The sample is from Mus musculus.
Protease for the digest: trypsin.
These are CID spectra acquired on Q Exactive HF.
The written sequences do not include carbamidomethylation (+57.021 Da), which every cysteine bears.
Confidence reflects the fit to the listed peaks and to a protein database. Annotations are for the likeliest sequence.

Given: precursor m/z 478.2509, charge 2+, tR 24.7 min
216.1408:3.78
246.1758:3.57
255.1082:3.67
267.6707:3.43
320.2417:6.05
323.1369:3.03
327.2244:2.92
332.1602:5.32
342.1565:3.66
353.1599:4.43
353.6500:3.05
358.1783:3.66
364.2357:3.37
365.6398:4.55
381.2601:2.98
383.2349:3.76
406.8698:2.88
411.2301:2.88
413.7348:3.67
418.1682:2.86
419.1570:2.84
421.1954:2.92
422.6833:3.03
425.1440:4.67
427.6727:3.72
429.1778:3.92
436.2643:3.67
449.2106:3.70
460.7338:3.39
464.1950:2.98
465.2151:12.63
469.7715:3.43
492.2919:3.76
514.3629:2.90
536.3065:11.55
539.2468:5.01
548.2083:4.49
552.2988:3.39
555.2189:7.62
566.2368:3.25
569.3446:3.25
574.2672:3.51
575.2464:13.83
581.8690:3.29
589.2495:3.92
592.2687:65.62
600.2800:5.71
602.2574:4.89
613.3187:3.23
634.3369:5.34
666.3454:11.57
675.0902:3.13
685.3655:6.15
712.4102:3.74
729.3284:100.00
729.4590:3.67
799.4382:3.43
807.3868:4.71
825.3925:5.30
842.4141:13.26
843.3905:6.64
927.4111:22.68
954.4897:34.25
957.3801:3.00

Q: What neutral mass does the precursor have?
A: 954.487 Da. Working: subtract the proton mass 1.00728 from the m/z, then multiply by 2.

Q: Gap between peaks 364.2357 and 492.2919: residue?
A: Taking the difference yields 128.0562, in agreement with glutamine (Q), residue mass 128.0586.

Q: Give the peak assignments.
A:
m/z 592.2687: y5
m/z 729.3284: y6 +H
m/z 842.4141: y7 +L
m/z 364.2357: b3 +LLH
m/z 492.2919: b4 +Q
m/z 574.2672: y5-H2O
m/z 575.2464: y5-NH3
m/z 825.3925: y7-NH3
m/z 353.1599: HQS internal

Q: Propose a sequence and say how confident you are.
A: LLHQSSDR
Reliability: confident

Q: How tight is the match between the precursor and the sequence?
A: The computed m/z is 478.2514; the error is therefore -1.1 ppm.

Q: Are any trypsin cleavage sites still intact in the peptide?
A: It has none.

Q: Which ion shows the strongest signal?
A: m/z 729.3284 is labelled y6, which refers to the last 6 residues (HQSSDR), charge 1+.